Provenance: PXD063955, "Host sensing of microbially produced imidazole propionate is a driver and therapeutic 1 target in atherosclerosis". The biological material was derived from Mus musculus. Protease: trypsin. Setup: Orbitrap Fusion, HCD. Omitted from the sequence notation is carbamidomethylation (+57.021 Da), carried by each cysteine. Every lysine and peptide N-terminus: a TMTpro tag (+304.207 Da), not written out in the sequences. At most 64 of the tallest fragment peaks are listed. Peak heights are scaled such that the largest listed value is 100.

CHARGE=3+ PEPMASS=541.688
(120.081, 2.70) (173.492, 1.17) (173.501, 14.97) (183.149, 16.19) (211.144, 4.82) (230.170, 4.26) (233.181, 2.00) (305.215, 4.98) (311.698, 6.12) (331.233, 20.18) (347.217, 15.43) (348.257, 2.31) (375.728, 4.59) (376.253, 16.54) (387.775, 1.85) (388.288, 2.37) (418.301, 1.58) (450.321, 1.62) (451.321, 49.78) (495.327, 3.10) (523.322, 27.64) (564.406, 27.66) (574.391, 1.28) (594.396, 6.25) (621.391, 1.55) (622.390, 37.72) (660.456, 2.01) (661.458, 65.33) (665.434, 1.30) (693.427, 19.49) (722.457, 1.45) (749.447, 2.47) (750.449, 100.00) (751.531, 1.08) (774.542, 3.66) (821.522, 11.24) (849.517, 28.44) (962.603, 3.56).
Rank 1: AFVAGVLPLK
Reliability: very strong
Competing matches: n/a
Monoisotopic mass: 1622.0416 Da | Intensity explained: 88% | Observed mass: 1622.042 Da | Residues the ladder does not order: none
Identified fragments:
451.32  y1
564.41  y2
661.46  y3
331.23  y3^2
774.54  y4
387.78  y4^2
376.25  b1
523.32  b2
622.39  b3
693.43  b4
750.45  b5
849.52  b6
962.60  b7
348.26  a1
495.33  a2
594.40  a3
665.43  a4
722.46  a5
821.52  a6
183.15  int(LP-28)
211.14  int(LP)
120.08  imm F
305.22  tag ion